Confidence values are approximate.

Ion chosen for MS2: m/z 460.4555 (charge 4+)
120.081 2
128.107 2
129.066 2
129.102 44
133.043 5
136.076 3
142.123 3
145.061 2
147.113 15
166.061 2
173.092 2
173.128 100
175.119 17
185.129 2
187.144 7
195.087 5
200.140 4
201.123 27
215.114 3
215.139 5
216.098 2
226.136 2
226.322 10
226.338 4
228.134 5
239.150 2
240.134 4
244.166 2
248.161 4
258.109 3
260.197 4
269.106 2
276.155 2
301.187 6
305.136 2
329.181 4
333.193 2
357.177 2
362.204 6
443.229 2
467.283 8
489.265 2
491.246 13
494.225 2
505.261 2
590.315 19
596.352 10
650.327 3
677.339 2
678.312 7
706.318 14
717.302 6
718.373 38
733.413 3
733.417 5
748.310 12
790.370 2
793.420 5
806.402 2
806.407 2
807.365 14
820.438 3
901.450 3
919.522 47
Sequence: KVAC(+57.02)TC(+57.02)DQKPC(+57.02)SC(+57.02)PK
Match confidence: 60%
Also possible: something unlisted (prob. 40%)
Peaks accounted for: {"y1-H2O": 129.102, "imm. C(cam)": 133.043, "y1": 147.113, "y2": 244.166, "y8-NH3 2+": 494.225, "y6": 748.310}

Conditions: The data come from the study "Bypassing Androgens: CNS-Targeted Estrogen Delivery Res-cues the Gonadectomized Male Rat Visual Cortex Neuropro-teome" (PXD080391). The material is from Rattus norvegicus. Recorded for this sample: strain: Brown Norway; material: visual cortex; treatment: orchiectomy. The protease used was trypsin. The peptides were measured on Orbitrap Exploris 480.